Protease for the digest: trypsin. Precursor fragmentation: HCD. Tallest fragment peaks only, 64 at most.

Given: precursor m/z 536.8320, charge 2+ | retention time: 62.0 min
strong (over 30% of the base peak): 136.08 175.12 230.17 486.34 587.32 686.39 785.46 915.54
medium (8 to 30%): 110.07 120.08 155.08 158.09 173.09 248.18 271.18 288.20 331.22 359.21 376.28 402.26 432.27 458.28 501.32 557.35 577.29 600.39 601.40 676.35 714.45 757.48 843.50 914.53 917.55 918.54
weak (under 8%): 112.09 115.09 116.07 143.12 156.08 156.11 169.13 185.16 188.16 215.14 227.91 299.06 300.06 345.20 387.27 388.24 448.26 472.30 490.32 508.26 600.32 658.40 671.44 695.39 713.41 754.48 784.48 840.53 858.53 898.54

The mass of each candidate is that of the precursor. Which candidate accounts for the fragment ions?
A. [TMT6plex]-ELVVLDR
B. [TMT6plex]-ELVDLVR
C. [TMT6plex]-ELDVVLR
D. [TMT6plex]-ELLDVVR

C; [TMT6plex]-ELDVVLR. Match counts for b and y ions: 5 for A, 7 for B, 10 for C and 5 for D.

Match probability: 0.99
Labelled peaks: 112.09 [R-NH3 immonium] | 158.09 [y_1-NH3] | 175.12 [y_1] | 230.17 [intact tag] | 271.18 [y_2-NH3] | 288.20 [y_2] | 331.22 [a_1] | 359.21 [b_1] | 387.27 [y_3] | 472.30 [b_2] | 486.34 [y_4] | 587.32 [b_3] | 658.40 [a_4] | 686.39 [b_4] | 714.45 [y_6] | 785.46 [b_5]